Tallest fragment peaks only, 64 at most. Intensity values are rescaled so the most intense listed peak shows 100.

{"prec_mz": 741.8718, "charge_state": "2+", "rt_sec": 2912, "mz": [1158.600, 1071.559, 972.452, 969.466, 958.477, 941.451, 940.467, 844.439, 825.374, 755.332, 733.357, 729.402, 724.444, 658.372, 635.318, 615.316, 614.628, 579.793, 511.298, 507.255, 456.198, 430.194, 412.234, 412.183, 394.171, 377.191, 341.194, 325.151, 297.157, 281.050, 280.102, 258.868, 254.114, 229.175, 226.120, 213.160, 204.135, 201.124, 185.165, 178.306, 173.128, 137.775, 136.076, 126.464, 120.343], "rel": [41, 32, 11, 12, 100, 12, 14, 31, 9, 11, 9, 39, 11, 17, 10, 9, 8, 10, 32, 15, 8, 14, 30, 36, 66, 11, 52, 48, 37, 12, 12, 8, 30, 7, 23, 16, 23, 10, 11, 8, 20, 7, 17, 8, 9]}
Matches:
  (-17.03)-QAAASINDAFVAHGK: near certain
Elemental formula: C65H99N19O21; Precursor error: +1.9 ppm; Matched intensity: 81%; Cleavages seen: 11 of 14; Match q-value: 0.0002; Source protein: Endo-1,4-beta-xylanase F1 (xynF1, O94163); Taxon: Aspergillus oryzae; Observed mass: 1481.729 Da; Order taken from the database: Q1-A3, G14-K15
Peak identities: y9 = 958.477, b5-H2O = 394.171, y3 = 341.194, b4 = 325.151, y11 = 1158.600, y7 = 729.402, a4 = 297.157, b5 = 412.183, y10 = 1071.559, y5 = 511.298, y8 = 844.439, b3 = 254.114, y4 = 412.234, y2 = 204.135, a3 = 226.120, int(SI-CO) = 173.128, y6 = 658.372, b6-H2O = 507.255, int(SIND) = 430.194, y9-H2O = 940.467, y9-NH3 = 941.451, b10 = 972.452, int(SI) = 201.124, y11++ = 579.793, prec-NH3++ = 733.357, b9 = 825.374, y12++ = 615.316

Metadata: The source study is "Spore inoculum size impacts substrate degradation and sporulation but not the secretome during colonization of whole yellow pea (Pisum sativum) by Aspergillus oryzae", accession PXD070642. Species in the dataset: Lathyrus oleraceus and Aspergillus oryzae RIB40. Aqueous extracts of colonized peas; SDC lysis, TCEP/CAA reduction-alkylation, Lys-C/trypsin digestion, C18 cleanup; nanoLC C18 85 min gradient, Orbitrap Exploris 480 DDA HCD, technical triplicates. The protease used was trypsin. The data come from Orbitrap Exploris 480.